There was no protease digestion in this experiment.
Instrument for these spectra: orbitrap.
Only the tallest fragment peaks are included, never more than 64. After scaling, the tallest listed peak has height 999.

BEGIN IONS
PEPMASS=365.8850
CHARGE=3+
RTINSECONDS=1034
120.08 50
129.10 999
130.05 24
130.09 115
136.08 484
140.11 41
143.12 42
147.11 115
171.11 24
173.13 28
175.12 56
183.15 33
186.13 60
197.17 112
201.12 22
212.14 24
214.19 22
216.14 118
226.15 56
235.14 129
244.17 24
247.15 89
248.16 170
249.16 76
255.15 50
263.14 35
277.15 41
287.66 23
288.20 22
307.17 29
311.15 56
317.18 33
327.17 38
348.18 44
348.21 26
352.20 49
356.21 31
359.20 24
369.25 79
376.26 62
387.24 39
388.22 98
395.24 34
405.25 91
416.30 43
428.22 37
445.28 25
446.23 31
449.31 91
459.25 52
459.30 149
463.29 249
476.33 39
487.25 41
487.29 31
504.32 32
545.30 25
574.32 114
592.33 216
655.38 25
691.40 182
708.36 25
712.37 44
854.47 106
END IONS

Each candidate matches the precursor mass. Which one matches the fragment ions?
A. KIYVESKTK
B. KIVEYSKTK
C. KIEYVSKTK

A (KIYVESKTK). Per candidate, the matched b and y ions number 10 for A, 6 for B and 6 for C.

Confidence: 0.99
Peak annotations: y1-H2O = 129.10; y1-NH3 = 130.09; imm. Y = 136.08; y1 = 147.11; a2 = 214.19; int SK = 216.14; int YV-CO = 235.14; y2 = 248.16; int IY-CO = 249.16; int YV = 263.14; int IY = 277.15; y5-H2O++ = 287.66; b5++ = 317.18; y3 = 376.26; b3-H2O = 387.24; b3-NH3 = 388.22; b3 = 405.25; y4-H2O = 445.28; int ESKT = 446.23; y4 = 463.29; a4 = 476.33; b4-NH3 = 487.29; b4 = 504.32; y5-H2O = 574.32; y5 = 592.33; y6 = 691.40; y7 = 854.47